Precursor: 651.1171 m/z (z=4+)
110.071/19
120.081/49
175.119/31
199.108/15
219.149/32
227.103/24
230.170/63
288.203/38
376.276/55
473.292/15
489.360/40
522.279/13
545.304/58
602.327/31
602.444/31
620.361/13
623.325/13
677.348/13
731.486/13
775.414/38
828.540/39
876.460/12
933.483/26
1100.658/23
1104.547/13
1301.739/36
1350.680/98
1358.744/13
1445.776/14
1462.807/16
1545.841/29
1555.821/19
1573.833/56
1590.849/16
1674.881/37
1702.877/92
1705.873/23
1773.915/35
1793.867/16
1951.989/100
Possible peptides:
  [+229.1629]-RK[+229.1629]NQDEESQEAPELLK[+229.1629] (confident, 99%)
Chemical formula: C103[13C]12H192N27[15N]3O37
Explained intensity: 43%
Backbone bonds with an ion: 10 of 15
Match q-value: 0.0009
Protein match: ATP-binding cassette sub-family F member 1 (ABCF1, Q8NE71)
Protein positions: 588-603
Measured neutral mass: 2600.439 Da
Order taken from the database: R1-D5
Annotated peaks: y1 at 376.276 | y2 at 489.360 | y3 at 602.444 | y4 at 731.486 | y5 at 828.540 | b5 at 1100.658 | b7 at 1358.744 | b8 at 1445.776 | b9 at 1573.833 | b10 at 1702.877 | b11 at 1773.915 | b9-H2O at 1555.821 | a9 at 1545.841 | a10 at 1674.881 | cleaved tag at 230.170

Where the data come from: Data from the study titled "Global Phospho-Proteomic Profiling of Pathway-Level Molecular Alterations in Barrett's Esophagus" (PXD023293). Sample organism: Homo sapiens. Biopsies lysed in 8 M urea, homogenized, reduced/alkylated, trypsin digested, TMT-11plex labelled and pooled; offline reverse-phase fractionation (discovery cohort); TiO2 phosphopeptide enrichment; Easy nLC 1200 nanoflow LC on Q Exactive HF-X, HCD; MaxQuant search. Experimental condition: material: esophageal biopsy; multiplexed: Barrett's esophagus, paired adjacent normal and non-Barrett's control biopsies. Protease: trypsin. The mass spectrometer used for acquisition was Q Exactive HF-X. Peaks come from MaxQuant's processed lists, in which most multiply charged fragments are given as 1+.